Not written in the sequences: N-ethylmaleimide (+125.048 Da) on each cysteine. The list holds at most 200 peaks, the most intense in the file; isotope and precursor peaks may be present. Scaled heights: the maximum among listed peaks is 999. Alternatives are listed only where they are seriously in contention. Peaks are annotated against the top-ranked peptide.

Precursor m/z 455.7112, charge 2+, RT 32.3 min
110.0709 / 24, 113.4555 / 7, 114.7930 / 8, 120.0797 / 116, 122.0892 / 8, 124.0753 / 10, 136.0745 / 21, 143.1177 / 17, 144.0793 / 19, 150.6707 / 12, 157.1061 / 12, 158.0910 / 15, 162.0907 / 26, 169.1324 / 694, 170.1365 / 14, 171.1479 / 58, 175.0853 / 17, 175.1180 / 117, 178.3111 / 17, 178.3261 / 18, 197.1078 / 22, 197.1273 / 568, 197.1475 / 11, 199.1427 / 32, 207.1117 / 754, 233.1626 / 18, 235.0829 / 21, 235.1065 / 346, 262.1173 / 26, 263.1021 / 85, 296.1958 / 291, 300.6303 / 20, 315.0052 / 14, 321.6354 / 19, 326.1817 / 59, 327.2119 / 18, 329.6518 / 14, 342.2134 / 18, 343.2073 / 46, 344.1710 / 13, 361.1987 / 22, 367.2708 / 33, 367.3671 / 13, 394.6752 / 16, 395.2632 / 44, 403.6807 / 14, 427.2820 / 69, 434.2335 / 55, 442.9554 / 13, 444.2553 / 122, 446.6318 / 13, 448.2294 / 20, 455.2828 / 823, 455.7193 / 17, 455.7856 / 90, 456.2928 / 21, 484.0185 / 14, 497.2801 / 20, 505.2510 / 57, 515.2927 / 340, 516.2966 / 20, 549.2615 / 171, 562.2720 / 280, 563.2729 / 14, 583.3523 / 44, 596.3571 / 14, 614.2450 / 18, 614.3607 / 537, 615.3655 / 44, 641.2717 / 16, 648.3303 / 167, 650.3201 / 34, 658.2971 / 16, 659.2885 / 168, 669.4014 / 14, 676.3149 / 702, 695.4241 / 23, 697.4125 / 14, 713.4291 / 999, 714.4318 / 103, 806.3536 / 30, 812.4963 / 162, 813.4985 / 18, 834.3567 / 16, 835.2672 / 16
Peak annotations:
175.1180 → y(1)
361.1987 → y(2)
448.2294 → y(3)
505.2510 → y(4)
562.2720 → y(5)
676.3149 → y(6)
235.1065 → b(2)
158.0910 → y(1)-NH3
344.1710 → y(2)-NH3
659.2885 → y(6)-NH3
329.6518 → y(6)-H2O++
806.3536 → y(7)-NH3
403.6807 → y(7)-NH3++
207.1117 → a(2)
120.0797 → immonium F
563.2729 → y(5) iso1
Matches:
#1 SFNGGSWR	99%
Chemical formula: C40H55N13O12
Precursor mass error: -1.6 ppm
Explained intensity: 30%
Bonds covered: 6 of 7
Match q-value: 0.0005
Stretches of unproven order: S1-F2

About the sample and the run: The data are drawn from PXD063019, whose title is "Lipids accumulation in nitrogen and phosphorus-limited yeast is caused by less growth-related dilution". The study's record names Yarrowia lipolytica and Rhodotorula toruloides. Protease: trypsin. Fragmented by HCD.